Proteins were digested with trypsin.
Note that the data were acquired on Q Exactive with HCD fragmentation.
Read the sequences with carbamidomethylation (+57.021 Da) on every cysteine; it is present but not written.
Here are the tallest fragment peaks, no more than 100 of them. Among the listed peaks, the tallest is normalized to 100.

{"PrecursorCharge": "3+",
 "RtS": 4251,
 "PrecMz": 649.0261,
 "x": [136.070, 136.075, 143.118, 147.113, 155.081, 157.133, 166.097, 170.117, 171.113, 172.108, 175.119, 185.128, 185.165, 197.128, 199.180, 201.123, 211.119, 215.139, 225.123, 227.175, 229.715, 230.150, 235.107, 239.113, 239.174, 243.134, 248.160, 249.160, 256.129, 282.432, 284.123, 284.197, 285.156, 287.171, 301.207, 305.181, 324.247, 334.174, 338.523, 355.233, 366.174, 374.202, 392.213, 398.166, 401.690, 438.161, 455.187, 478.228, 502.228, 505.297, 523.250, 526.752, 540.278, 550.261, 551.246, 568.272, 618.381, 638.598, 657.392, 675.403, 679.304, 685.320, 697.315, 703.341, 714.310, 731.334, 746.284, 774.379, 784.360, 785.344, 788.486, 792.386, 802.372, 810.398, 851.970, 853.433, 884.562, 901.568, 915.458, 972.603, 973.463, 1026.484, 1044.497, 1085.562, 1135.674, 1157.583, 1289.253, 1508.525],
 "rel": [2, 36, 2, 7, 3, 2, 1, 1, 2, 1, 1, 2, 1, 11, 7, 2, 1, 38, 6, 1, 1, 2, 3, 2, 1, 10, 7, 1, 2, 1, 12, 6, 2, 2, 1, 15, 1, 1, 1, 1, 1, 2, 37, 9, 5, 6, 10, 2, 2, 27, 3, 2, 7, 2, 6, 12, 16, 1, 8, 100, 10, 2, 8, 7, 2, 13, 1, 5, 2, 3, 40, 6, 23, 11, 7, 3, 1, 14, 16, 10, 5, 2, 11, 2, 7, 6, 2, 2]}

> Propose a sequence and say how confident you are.
1) ELPGENGLYALLGILSGTK | 99%

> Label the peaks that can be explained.
136.075 → Imm-Y
143.118 → internal GL-CO
147.113 → y1
155.081 → internal PG
157.133 → internal AL-CO
171.113 → internal GL
185.128 → internal AL
199.180 → internal LL-CO
201.123 → internal LS
215.139 → a2
225.123 → b2-H2O
227.175 → internal LL
230.150 → y2-H2O
235.107 → internal YA
243.134 → b2
248.160 → y2
284.123 → internal PGE
284.197 → internal LLG
285.156 → internal NGL
287.171 → y3-H2O
305.181 → y3
334.174 → internal GLY
355.233 → internal ALLG
374.202 → y4-H2O
392.213 → y4
398.166 → internal PGEN
455.187 → internal PGENG
505.297 → y5
568.272 → internal PGENGL
618.381 → y6
657.392 → y7-H2O
675.403 → y7
679.304 → b7-H2O
697.315 → b7
788.486 → y8
792.386 → b8-H2O
810.398 → b8
851.970 → y17²⁺
901.568 → y9
972.603 → y10
973.463 → b9
1026.484 → b10-H2O
1044.497 → b10
1135.674 → y11
1157.583 → b11

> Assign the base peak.
The annotation at m/z 675.403 is y7, which stands for the last 7 residues (GILSGTK), charge 1+.

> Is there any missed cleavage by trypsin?
Count: 0.